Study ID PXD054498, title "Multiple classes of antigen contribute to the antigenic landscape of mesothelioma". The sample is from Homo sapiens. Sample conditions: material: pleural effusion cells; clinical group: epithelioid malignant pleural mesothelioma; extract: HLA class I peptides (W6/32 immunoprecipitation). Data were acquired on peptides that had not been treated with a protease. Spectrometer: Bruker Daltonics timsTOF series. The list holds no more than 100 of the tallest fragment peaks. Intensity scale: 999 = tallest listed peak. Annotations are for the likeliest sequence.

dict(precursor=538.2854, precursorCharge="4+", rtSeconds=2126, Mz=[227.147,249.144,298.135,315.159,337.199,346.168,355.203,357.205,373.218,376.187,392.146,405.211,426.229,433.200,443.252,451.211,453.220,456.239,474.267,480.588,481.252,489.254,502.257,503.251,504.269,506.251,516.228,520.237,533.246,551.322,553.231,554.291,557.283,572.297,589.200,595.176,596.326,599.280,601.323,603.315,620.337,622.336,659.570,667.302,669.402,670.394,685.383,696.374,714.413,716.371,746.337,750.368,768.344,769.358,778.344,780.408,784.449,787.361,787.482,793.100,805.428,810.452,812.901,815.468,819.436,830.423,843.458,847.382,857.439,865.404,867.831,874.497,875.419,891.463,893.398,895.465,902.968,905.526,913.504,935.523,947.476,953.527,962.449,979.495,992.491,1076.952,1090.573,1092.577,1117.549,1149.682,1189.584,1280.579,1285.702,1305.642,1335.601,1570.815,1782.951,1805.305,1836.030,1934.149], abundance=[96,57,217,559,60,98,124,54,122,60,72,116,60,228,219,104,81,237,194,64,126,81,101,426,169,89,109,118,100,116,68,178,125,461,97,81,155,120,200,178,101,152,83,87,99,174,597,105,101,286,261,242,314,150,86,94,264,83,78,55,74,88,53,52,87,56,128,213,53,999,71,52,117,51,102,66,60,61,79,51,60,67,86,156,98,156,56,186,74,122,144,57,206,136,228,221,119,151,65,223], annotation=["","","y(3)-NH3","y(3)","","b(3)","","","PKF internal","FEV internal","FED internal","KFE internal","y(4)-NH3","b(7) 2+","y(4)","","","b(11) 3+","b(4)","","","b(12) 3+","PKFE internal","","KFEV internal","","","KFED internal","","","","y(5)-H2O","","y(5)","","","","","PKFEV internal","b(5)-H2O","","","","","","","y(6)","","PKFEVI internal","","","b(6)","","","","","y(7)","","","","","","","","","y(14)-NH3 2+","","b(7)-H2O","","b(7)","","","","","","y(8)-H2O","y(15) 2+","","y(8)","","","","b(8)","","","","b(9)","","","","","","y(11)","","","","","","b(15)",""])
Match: PTFKFEDPKFEVIEKPQA
Probability: 99%
Competing matches: n/a
Mass error: +1.4 ppm; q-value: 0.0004; Protein's organism: Homo sapiens; Residues the ladder does not order: P1-F3, F5-E6, P16-A18